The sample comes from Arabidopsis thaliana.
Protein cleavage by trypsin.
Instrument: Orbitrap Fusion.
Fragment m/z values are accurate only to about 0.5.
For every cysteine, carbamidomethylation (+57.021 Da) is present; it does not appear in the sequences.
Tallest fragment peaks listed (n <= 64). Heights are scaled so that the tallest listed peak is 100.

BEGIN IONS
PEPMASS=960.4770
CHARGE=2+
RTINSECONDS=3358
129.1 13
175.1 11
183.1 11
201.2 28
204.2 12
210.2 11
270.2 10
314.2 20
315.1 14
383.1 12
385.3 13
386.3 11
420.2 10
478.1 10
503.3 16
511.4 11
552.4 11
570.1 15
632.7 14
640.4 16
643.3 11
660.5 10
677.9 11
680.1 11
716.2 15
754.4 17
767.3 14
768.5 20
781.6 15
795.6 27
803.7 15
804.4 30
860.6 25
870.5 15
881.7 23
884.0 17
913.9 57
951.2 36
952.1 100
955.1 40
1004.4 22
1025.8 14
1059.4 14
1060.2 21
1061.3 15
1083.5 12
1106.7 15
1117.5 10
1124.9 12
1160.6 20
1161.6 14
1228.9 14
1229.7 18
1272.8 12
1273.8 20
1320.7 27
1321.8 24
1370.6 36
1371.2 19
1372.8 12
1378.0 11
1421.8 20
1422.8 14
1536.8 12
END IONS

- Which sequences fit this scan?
  SLIANTCCFVNHVTGVK
Estimated confidence: high

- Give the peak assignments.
  129.1 -> y1-H2O | 183.1 -> b2-H2O | 201.2 -> b2 | 314.2 -> b3 | 385.3 -> b4 | 503.3 -> y5 | 640.4 -> y6 | 754.4 -> y7 | 768.5 -> y13^2 | 804.4 -> y14^2 | 860.6 -> y15^2 | 951.2 -> precursor-H2O^2 | 1160.6 -> y10 | 1161.6 -> y10 iso1 | 1320.7 -> y11 | 1321.8 -> y11 iso1 | 1421.8 -> y12 | 1422.8 -> y12 iso1

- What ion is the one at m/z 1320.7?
  At m/z 1320.7: y11, corresponding to the last 11 residues (CCFVNHVTGVK), charge 1+.